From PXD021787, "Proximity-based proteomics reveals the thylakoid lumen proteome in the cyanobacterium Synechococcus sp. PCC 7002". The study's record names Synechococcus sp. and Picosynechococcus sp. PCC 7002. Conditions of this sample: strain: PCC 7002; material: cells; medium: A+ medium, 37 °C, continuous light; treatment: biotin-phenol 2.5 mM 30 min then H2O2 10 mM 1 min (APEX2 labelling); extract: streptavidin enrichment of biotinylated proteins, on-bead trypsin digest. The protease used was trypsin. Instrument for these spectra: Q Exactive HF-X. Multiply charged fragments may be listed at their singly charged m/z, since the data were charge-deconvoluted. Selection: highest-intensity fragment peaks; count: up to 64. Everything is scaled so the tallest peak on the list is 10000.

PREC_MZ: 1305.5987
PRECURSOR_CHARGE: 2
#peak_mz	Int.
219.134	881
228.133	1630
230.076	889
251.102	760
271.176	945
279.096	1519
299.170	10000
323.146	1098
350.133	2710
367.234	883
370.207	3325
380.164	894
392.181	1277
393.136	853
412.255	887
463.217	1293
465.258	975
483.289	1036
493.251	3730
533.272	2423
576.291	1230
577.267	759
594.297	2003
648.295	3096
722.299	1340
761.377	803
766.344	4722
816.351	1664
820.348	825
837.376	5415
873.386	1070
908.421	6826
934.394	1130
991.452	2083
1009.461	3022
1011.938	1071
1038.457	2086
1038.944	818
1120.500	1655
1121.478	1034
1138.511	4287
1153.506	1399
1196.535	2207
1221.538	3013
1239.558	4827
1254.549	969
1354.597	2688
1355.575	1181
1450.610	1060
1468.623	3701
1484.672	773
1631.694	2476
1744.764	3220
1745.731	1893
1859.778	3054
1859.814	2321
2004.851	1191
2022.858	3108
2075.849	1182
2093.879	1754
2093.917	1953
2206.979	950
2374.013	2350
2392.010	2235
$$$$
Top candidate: ANHGLTGDAATETN(+0.98)NYIDYAINALS
Chance of being right: 0.75
Other contenders: ANHGLTGDAATETNN(+0.98)YIDYAINALS (confidence 0.25)
Positional isomers that this scan does not fully resolve.
Measured neutral mass: 2609.183 Da
Fragment ions, taking the likeliest candidate: {"219.13": "y2", "228.13": "int IN", "230.08": "int N(+0.98)N", "251.10": "int DY-CO", "279.10": "int DY", "299.17": "int AIN", "323.15": "b3", "350.13": "int DYA", "370.21": "int AINA", "380.16": "b4", "392.18": "int YID", "412.26": "int INAL", "463.22": "int IDYA", "465.26": "a5", "493.25": "b5", "576.29": "b6-H2O", "577.27": "b6-NH3", "594.30": "b6", "766.34": "b8", "816.35": "b16++", "820.35": "b9-NH3", "837.38": "b9", "908.42": "b10", "991.45": "b11-H2O", "1009.46": "b11", "1011.94": "b19++", "1038.46": "b20-H2O++", "1038.94": "b20-NH3++", "1120.50": "b12-H2O", "1121.48": "b12-NH3", "1138.51": "b12", "1196.54": "b23++", "1221.54": "b13-H2O", "1239.56": "b13", "1354.60": "b14", "1450.61": "b15-H2O", "1468.62": "b15", "1631.69": "b16", "1744.76": "b17", "1859.81": "b18", "2004.85": "b19-H2O", "2022.86": "b19", "2093.92": "b20", "2206.98": "b21"}